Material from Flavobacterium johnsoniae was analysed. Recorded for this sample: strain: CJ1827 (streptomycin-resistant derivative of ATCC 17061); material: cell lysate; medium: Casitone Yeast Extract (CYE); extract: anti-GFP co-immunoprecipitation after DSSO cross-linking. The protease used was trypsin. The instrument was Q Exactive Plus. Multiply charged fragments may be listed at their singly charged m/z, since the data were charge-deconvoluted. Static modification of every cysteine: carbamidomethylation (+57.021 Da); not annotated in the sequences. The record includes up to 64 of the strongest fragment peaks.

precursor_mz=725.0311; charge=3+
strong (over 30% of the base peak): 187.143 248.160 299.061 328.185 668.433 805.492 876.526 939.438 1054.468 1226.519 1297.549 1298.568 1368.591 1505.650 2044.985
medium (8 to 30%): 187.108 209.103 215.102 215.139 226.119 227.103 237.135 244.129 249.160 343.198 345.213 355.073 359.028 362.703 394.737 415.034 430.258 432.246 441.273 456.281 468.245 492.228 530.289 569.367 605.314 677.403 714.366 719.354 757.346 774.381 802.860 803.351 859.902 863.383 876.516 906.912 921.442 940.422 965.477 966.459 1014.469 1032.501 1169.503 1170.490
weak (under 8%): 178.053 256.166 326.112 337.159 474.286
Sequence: KDVLIVHAAGN[Deamidated]DGYNIDETK (prob. 0.99)
PTMs: deamidation on N11
Elemental formula: C94H149N25O34
Theoretical neutral mass: 2172.0699 Da
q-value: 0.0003
Order not shown by the fragments: G13-Y14, D17-E18, T19-K20
Ions assigned: b7 805.492, y19 2044.985, y11 1226.519, y14 1505.650, b6 668.433, y13 1368.591, y12 1297.549, y9 1054.468, y2 248.160, b8 876.526, int DVL 328.185, y8 939.438, y6 719.354, int DV-CO 187.108, b7-NH3(2+) 394.737, int DV 215.102, y15(2+) 802.860, y4 492.228, y10 1169.503, b8-NH3(2+) 430.258, b2 244.129, y18(2+) 965.477, int VH 237.135, b2-H2O 226.119, y5 605.314, int HA 209.103, b2-NH3 227.103, b3 343.198, b5 569.367, int DVLI 441.273, b4 456.281, y19-NH3(2+) 1014.469, y8-H2O 921.442, b9(2+) 474.286, int HAAG 337.159